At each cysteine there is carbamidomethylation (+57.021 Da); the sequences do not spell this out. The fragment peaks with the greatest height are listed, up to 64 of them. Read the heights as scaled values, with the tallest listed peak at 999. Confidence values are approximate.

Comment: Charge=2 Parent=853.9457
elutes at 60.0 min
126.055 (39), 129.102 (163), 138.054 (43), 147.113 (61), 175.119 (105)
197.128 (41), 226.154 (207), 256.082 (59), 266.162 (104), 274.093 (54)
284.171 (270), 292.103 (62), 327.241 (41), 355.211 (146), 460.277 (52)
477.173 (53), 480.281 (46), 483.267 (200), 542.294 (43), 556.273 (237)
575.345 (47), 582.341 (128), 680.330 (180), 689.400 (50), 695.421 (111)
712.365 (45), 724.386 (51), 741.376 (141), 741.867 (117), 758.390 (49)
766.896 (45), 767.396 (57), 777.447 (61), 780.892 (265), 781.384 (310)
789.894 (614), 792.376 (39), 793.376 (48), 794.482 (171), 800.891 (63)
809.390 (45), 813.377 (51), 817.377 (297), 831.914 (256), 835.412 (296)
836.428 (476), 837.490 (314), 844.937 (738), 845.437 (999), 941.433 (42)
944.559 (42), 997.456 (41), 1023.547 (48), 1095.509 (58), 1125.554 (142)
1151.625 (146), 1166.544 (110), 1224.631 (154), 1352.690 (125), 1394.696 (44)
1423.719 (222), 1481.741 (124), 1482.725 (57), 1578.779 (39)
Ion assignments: y(1) +K = 147.113; y(2) +H = 284.171; y(3) +A = 355.211; y(4) +Q = 483.267; y(5) +V = 582.341; y(6) +L = 695.421; y(9) +EQA = 1023.547; y(10) +Q = 1151.625; y(12) +QD = 1394.696; y(13) +S = 1481.741; y(13)^2+ = 741.376; y(14) +P = 1578.779; y(14)^2+ = 789.894; b(2) +KP = 226.154; b(5) +SQD = 556.273; b(7) +QE = 813.377; b(8) +Q = 941.433; b(10) +AL = 1125.554; b(11) +V = 1224.631; b(12) +Q = 1352.690; b(13) +A = 1423.719; b(13)^2+ = 712.365; b(14)^2+ +H = 780.892; y(1)-18 = 129.102; y(2)-18 = 266.162; y(14)-17^2+ = 781.384; p-18^2+ = 844.937; p-17^2+ = 845.437
Proposed peptides:
1. KPSQDQEQALVQAHK | 99%
PTMs: none | Formula: C72H119N23O25 | Mass error: +1.2 ppm | Explained intensity: 62% | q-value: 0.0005 | Peptide ends: one end was not made by the enzyme | Residues whose order the peaks leave open: Q4-D5

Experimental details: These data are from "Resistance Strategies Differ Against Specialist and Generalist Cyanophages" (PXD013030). Experimental condition: organism: Synechococcus; treatment: cyanophage infection. Digestion was done with trypsin. Which instrument and fragmentation? Q Exactive and HCD.